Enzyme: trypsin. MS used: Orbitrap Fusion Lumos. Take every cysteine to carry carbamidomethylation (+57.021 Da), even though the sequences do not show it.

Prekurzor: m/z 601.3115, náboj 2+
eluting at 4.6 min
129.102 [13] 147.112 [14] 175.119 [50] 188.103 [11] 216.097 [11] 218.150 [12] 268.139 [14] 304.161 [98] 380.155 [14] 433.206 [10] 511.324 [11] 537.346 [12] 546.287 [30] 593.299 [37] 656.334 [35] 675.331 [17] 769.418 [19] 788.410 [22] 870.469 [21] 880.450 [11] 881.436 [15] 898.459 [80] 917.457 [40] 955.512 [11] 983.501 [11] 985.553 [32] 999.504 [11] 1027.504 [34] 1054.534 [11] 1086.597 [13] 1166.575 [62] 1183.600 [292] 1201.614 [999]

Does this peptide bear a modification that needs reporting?
None.

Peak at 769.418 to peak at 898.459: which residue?
A difference of 129.041 is observed; it matches glutamate (E), residue mass 129.043.

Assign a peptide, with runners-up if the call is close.
QRELEIEER
Estimated confidence: 99%
Also possible: n/a

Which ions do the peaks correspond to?
ion	m/z
y1	175.119
b2-NH3	268.139
y2	304.161
y3	433.206
y4	546.287
b5	656.334
y5	675.331
b6	769.418
y6	788.410
a7	870.469
b7-H2O	880.450
b7-NH3	881.436
b7	898.459
y7	917.457
a8	999.504
b8	1027.504
prec	1201.614

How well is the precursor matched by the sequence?
Against the calculated m/z of 601.3122, the error is -1.2 ppm.

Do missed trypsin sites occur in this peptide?
After R2; 1 in total.

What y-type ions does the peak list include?
y1, y2, y3, y4, y5, y6 and y7.